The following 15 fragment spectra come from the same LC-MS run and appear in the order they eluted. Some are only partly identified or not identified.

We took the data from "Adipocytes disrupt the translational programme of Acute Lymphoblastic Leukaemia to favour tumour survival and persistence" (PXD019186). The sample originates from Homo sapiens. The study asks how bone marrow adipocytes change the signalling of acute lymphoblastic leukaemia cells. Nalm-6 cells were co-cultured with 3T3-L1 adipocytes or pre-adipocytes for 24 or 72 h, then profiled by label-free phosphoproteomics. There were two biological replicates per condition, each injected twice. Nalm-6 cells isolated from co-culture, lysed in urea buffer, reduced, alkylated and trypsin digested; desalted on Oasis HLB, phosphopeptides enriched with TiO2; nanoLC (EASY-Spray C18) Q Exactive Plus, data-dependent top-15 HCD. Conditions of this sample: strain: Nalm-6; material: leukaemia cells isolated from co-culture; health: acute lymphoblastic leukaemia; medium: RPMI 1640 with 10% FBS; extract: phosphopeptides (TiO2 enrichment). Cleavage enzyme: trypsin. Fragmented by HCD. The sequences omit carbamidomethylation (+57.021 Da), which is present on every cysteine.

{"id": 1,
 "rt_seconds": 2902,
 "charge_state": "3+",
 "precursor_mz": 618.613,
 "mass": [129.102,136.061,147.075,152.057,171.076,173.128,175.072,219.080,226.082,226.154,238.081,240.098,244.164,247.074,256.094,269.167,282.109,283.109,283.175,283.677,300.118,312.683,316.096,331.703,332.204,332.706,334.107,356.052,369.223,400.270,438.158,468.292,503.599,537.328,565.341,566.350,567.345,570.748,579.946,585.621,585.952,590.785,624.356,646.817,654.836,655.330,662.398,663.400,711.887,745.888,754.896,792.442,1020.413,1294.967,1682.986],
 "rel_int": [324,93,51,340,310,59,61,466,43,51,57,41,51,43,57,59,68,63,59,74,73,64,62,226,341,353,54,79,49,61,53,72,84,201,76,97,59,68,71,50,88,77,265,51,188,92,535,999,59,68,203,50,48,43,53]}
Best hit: DMSLKDS[Phospho]GSDLSHRPK picked at isotope +1
Est. probability: 50%
Not ruled out: DMSLKDSGS[Phospho]DLSHRPK picked at isotope +1 50%
Fragment assignments (top candidate):
a2 219.080
y1-18 129.102
y5 624.356
y14-98^2+ 754.896
y4 537.328
y12-98^2+ 654.836
parent-98^3+ M+1 585.952
y11-98^2+ 590.785
y5^2+ 312.683
b3-18 316.096
y3 400.270
y4^2+ 269.167
b3 334.107
y2 244.164
y2-18 226.154
parent-98^3+ 585.621
y6^2+ 369.223
b2 247.074

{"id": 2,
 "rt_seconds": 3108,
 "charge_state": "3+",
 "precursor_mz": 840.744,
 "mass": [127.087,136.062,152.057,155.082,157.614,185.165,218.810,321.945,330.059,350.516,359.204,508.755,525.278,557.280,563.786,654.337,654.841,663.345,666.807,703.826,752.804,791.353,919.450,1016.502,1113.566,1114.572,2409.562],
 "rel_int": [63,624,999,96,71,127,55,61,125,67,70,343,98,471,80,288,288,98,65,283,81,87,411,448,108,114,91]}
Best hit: VLGQS[Phospho]SSKPAAAATGPPPGNTSSTQK picked at isotope +1
Est. probability: 20%
Not ruled out: VLGQSS[Phospho]SKPAAAATGPPPGNTSSTQK picked at isotope +1 20%; VLGQSSS[Phospho]KPAAAATGPPPGNTSSTQK picked at isotope +1 15%
Fragment assignments (top candidate):
y11^2+ 557.280
y10 1016.502
y9 919.450
y10^2+ 508.755
a2 185.165
y11 M+1 1114.572
y11 1113.566
GP internal 155.082
b14-17^2+ 666.807
GP-28 internal 127.087

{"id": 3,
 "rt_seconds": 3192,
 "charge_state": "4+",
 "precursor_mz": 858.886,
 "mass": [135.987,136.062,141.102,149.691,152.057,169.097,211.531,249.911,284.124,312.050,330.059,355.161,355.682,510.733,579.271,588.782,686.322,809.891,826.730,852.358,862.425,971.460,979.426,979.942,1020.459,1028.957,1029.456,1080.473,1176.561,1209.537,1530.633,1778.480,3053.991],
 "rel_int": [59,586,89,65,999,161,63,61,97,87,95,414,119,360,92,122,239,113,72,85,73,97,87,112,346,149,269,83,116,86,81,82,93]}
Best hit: RAGSSASS[Phospho]PPSASSSPHPSAAVPAADPADSASGSSNK picked at isotope +2
Est. probability: 30%
Not ruled out: RAGSSASSPPSASSS[Phospho]PHPSAAVPAADPADSASGSSNK picked at isotope +2 10%; RAGSSAS[Phospho]SPPSASSSPHPSAAVPAADPADSASGSSNK picked at isotope +2 5%
Fragment assignments (top candidate):
PAAD internal 355.161
y11^2+ 510.733
y11 1020.459
b22^2+ M+1 1029.456
b8-98 686.322
b22^2+ 1028.957
ADP internal 284.124
y6 579.271
b21^2+ 979.426

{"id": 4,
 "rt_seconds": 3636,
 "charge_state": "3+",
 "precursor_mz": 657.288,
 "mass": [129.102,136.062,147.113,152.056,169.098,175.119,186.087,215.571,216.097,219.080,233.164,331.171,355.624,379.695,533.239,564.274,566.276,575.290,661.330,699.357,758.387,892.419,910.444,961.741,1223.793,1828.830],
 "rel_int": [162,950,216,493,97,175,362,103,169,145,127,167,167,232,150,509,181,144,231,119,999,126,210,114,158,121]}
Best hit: MSQGAVANANST[Phospho]PPPYER
Est. probability: 55%
Not ruled out: MSQGAVANANS[Phospho]TPPPYER 35%
Fragment assignments (top candidate):
y6 758.387
y4 564.274
y6^2+ 379.695
y5 661.330
y1 175.119
y5^2+ 331.171
b2 219.080

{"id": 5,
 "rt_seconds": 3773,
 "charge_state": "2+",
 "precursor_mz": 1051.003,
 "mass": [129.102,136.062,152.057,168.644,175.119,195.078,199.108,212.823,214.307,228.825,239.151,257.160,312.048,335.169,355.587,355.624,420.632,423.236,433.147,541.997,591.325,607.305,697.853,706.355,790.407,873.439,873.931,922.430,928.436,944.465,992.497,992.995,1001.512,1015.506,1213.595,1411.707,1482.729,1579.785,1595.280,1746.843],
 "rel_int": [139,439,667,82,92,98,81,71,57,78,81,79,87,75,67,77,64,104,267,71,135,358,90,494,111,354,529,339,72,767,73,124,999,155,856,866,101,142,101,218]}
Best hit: KQPS[Phospho]PAPTPTAPAGAACLER picked at isotope +1
Est. probability: 90%
Not ruled out: -
Modifications: phosphorylation on S4
Elemental formula: C86H143N26O31PS
Monoisotopic mass: 2098.9871 Da
Order not shown by the fragments: K1-Q2, P3-S4, P7-T8, P9-T10, P12-E19
Fragment assignments:
parent-98^2+ 1001.512
y14 1411.707
y12 1213.595
y9 944.465
y14^2+ 706.355
y12^2+ 607.305
y18-98^2+ 873.439
y18^2+ 922.430
PS[Phospho]PA internal 433.147
y10 1015.506
y16 1579.785
b6-98 591.325
y16^2+ 790.407
b4-98 423.236
y15 1482.729
y1 175.119
y14-17^2+ 697.853
PT internal 199.108
b2-18 239.151
b2 257.160

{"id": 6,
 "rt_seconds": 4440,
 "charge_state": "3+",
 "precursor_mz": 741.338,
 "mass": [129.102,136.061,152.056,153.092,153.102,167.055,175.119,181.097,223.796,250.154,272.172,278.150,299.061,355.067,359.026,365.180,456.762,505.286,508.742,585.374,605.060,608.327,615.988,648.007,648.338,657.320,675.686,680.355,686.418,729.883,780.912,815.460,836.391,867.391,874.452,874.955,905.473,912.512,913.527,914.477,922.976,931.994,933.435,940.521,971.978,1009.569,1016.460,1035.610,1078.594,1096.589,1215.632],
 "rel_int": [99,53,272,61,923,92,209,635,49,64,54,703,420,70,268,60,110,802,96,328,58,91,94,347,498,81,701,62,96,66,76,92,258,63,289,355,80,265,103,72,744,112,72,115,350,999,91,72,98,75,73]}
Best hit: T[Phospho]PPSTTVGSHS[Phospho]PPETPVLTR picked at isotope +1
Est. probability: 90%
Not ruled out: T[Phospho]PPSTTVGS[Phospho]HSPPETPVLTR picked at isotope +1 10%
Modifications: phosphorylation on T1 and phosphorylation on S11
Elemental formula: C89H147N25O37P2
Monoisotopic mass: 2219.9865 Da
Order not shown by the fragments: T1-P2, P3-S9, H10-S11, P16-T19
Fragment assignments (top candidate):
y9 1009.569
y9^2+ 505.286
y18-98^2+ 922.976
b3-98 278.150
b2-98 181.097
y17-98^2+ M+1 874.955
y18^2+ 971.978
y5 585.374
y17-98^2+ 874.452
y8 912.512
y1 175.119
y8^2+ 456.762
y10-98 1078.594
y6 686.418
y7 815.460
y11-98^2+ 608.327
y11^2+ 657.320
y11-98 1215.632
y14-98^2+ 729.883
y13-98^2+ 680.355
b4-98 365.180

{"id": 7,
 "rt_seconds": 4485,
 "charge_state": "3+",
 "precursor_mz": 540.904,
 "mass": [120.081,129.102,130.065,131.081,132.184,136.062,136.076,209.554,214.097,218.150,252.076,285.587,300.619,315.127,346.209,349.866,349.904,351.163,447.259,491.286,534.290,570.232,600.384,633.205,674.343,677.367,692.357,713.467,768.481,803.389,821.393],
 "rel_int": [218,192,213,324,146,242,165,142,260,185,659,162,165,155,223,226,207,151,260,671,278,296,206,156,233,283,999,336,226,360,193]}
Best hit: S[Phospho]ASSSWLEGTSTQAK picked at isotope +1
Est. probability: 35%
Not ruled out: SAS[Phospho]SSWLEGTSTQAK picked at isotope +1 25%; SASS[Phospho]SWLEGTSTQAK picked at isotope +1 20%; SASSS[Phospho]WLEGTSTQAK picked at isotope +1 15%
Fragment assignments (top candidate):
y7 692.357
y8-18 803.389
y5 534.290
y4 447.259
y7-18 674.343
y3 346.209
y8 821.393
y1-18 129.102
y2 218.150
b4-98 315.127

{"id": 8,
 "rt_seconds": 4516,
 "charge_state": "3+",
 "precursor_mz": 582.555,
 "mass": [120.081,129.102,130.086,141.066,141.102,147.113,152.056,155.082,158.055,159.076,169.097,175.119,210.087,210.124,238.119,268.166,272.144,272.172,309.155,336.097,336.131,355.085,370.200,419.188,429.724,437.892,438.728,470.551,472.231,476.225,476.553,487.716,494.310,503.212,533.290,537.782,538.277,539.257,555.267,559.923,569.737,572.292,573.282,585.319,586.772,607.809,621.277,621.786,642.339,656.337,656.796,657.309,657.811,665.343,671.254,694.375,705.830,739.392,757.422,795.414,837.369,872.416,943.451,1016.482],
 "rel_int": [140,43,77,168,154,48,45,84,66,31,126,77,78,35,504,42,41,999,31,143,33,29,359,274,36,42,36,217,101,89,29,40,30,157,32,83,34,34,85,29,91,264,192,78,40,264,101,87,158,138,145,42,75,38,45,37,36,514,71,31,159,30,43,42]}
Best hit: S[Phospho]APAS[Phospho]PTHPGLMS[Phospho]PR
Est. probability: 95%
Not ruled out: -
Modifications: phosphorylation on S1, phosphorylation on S5 and phosphorylation on S13
Elemental formula: C64H107N20O29P3S
Monoisotopic mass: 1744.6446 Da
Order not shown by the fragments: S1-A2, A4-S5, P6-T7, P9-S13
Fragment assignments:
y2 272.172
y7-98 739.392
b3-98 238.119
y7-98^2+ 370.200
y7^2+ 419.188
b2-98 141.066
y7 837.369
y6-98 642.339
y13^3+ 503.212
AP-28 internal 141.102
y12-98^2+ 656.796
b3 336.097
AP internal 169.097
y11-98^2+ 621.277
y4-98 472.231
PG internal 155.082
y10-98^2+ 537.782
y5-98 585.319
y1 175.119
PAS[Phospho]PTH internal 671.254
PGL internal 268.166
y8^2+ 487.716
y10^2+ 586.772
y8-98^2+ 438.728
b4-98 309.155

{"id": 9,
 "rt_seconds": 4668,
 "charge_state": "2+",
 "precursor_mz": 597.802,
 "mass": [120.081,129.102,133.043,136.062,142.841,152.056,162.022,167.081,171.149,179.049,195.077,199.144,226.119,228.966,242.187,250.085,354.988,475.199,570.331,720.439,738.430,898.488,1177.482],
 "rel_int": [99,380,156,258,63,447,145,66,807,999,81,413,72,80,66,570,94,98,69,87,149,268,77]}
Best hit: VVIKLS[Phospho]PQAC
Est. probability: 85%
Not ruled out: -
Modifications: phosphorylation on S6
Elemental formula: C49H88N13O17PS
Monoisotopic mass: 1193.5879 Da
Order not shown by the fragments: I3-S6, P7-Q8
Fragment assignments:
y1 179.049
a2 171.149
y2 250.085
b2 199.144
y8-98 898.488
Imm-C(cam) 133.043
y4 475.199
PQ internal 226.119
IK internal 242.187

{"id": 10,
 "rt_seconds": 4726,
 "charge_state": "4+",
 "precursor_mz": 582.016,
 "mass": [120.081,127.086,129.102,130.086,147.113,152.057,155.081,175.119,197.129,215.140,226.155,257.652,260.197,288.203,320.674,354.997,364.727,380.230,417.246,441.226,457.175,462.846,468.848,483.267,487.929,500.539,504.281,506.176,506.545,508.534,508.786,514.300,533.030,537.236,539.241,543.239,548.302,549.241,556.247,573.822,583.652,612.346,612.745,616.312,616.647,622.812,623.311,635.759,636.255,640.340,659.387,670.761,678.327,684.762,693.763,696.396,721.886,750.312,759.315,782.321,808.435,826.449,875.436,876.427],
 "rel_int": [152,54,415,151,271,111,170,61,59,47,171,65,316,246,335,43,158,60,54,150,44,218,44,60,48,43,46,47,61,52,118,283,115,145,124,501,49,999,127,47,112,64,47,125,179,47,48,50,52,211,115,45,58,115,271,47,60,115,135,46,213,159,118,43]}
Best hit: unassigned

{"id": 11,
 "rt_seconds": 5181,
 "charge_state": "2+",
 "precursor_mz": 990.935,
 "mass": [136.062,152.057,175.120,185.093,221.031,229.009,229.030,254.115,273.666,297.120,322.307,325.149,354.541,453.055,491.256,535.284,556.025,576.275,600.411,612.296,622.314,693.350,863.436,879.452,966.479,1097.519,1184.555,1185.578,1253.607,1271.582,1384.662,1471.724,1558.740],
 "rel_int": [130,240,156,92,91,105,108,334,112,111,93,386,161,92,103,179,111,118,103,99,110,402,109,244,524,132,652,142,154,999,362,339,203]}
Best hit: SPS[Phospho]ASSLSSMSSVASSVSSR
Est. probability: 60%
Not ruled out: S[Phospho]PSASSLSSMSSVASSVSSR 40%
Fragment assignments (top candidate):
y13 1271.582
y12 1184.555
y10 966.479
y7 693.350
b4-98 325.149
y14 1384.662
y15 1471.724
b3-98 254.115
y9 879.452
y16 1558.740
y5 535.284
y1 175.120
y11 1097.519
y6 622.314
b7-98 612.296
b2 185.093

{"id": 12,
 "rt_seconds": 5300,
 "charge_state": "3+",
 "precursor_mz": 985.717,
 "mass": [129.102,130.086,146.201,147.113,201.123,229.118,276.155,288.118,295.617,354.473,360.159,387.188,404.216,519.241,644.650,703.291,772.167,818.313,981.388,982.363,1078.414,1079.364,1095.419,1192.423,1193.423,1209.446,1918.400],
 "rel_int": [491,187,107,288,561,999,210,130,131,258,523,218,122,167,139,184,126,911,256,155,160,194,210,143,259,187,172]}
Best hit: VEMMSEAALNGNGDDLNNYDS[Phospho]DDQEK picked at isotope +1
Est. probability: 90%
Not ruled out: -
Modifications: phosphorylation on S21
Elemental formula: C114H177N32O54PS2
Monoisotopic mass: 2953.1267 Da
Order not shown by the fragments: V1-E2, M4-N18, Y19-D22
Fragment assignments:
b2 229.118
y7-98 818.313
a2 201.123
b3 360.159
y1-18 129.102
y1 147.113
y8-98 981.388
y3-17 387.188
y9-98 1095.419
y2 276.155
y8 1079.364
y1-17 130.086
y6-98 703.291
y4 519.241
SEA internal 288.118
y3 404.216

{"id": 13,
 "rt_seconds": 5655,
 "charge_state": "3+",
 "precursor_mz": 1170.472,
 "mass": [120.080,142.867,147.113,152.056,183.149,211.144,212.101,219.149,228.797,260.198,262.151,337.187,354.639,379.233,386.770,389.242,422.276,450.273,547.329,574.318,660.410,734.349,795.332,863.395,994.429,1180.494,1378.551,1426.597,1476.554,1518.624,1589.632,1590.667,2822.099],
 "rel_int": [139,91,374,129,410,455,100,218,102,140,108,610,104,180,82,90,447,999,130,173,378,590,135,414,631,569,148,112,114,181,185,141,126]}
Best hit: LPPAAPIADSENNNSTMAS[Phospho]AS[Phospho]EGEMECGQELK picked at isotope +1
Est. probability: 45%
Not ruled out: LPPAAPIADS[Phospho]ENNNSTMASAS[Phospho]EGEMECGQELK picked at isotope +1 10%; LPPAAPIADSENNNS[Phospho]TMASAS[Phospho]EGEMECGQELK picked at isotope +1 10%; LPPAAPIADSENNNST[Phospho]MASAS[Phospho]EGEMECGQELK picked at isotope +1 10%
Fragment assignments (top candidate):
b5 450.273
y8 994.429
PPAA internal 337.187
y6 734.349
y10 1180.494
b2 211.144
a5 422.276
y7 863.395
a2 183.149
b7 660.410
y1 147.113
b4 379.233
y5 574.318
y12-98 1378.551
y2 260.198
b6 547.329
y12 1476.554
y3 389.242

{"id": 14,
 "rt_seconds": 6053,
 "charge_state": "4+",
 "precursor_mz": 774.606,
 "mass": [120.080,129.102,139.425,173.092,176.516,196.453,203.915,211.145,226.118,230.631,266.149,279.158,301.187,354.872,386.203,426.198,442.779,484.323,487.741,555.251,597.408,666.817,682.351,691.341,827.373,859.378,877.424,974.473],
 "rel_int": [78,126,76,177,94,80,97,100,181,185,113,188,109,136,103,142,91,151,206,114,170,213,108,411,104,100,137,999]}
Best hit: S[Phospho]NSGLGGEVSGVMSKPNVDPQPWFQDGPK picked at isotope +1
Est. probability: 30%
Not ruled out: SNS[Phospho]GLGGEVSGVMSKPNVDPQPWFQDGPK picked at isotope +1 15%; SNSGLGGEVSGVMS[Phospho]KPNVDPQPWFQDGPK picked at isotope +1 5%; SNSGLGGEVS[Phospho]GVMSKPNVDPQPWFQDGPK picked at isotope +1 5%
Fragment assignments (top candidate):
y8 974.473
y6 691.341
y8^2+ 487.741
PQ internal 226.118
PNVD internal 426.198
y7 877.424
y1-18 129.102
b7-98 555.251
y3 301.187
Imm-F 120.080

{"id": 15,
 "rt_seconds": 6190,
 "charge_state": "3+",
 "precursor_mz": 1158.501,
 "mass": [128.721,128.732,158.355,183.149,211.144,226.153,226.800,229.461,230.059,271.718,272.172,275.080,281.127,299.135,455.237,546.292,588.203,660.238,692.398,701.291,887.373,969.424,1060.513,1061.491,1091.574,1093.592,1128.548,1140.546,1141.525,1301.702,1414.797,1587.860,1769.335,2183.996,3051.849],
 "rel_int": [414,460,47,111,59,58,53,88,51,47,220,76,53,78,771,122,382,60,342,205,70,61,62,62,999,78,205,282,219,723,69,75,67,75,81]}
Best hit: CNPSNSS[Phospho]PSSAACAPSCAGDLPLPSNTPTFSIK picked at isotope +1
Est. probability: 30%
Not ruled out: CNPSNSSPS[Phospho]SAACAPSCAGDLPLPSNTPTFSIK picked at isotope +1 10%; CNPSNSSPSSAACAPS[Phospho]CAGDLPLPSNTPTFSIK picked at isotope +1 10%; CNPSNSSPSS[Phospho]AACAPSCAGDLPLPSNTPTFSIK picked at isotope +1 5%
Fragment assignments (top candidate):
y10 1091.574
y12 1301.702
y6 692.398
y10^2+ 546.292
NPS internal 299.135
b2 275.080
y13 1414.797
b6 660.238
NPS-18 internal 281.127